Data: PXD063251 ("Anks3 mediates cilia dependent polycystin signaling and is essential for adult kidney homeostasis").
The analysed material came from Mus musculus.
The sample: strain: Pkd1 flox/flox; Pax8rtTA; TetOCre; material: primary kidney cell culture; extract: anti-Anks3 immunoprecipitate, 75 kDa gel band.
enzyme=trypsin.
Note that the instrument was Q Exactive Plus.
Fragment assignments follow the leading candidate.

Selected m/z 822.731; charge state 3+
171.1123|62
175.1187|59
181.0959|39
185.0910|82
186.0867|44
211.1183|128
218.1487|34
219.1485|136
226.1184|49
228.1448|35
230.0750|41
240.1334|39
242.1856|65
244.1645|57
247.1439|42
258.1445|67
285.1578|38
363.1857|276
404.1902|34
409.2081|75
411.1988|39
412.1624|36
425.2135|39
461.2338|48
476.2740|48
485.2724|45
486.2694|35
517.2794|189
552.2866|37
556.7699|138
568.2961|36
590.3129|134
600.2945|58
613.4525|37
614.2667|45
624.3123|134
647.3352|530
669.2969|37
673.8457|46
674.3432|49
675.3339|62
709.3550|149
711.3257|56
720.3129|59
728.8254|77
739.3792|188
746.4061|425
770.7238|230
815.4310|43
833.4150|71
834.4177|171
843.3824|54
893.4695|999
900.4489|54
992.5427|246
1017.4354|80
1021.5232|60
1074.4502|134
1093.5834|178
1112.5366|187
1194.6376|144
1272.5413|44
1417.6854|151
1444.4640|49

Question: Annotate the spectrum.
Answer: 363.19 -> y3 +SEK, 476.27 -> y4 +I, 590.31 -> y5 +N, 647.34 -> y6 +G, 746.41 -> y7 +V, 893.47 -> y8 +F, 992.54 -> y9 +V, 1093.58 -> y10 +T, 1194.64 -> y11 +T, 242.19 -> b2 +LK, 485.27 -> b4 +EN, 600.29 -> b5 +D, 843.38 -> b7 +EN, 1017.44 -> b8 +C[Propionamide], 1074.45 -> b9 +G, 1272.54 -> b11 +PT, 258.14 -> y2-H2O, 711.33 -> b6-H2O, 728.83 -> b13-H2O^2, 219.15 -> internal VF-CO, 230.08 -> internal ND, 247.14 -> internal VF, 285.16 -> internal GNI

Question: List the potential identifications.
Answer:
1. LKENDENC[Propionamide]GPTTTVFVGNISEK	90%

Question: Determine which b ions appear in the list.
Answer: b2, b4, b5, b7, b8, b9 and b11.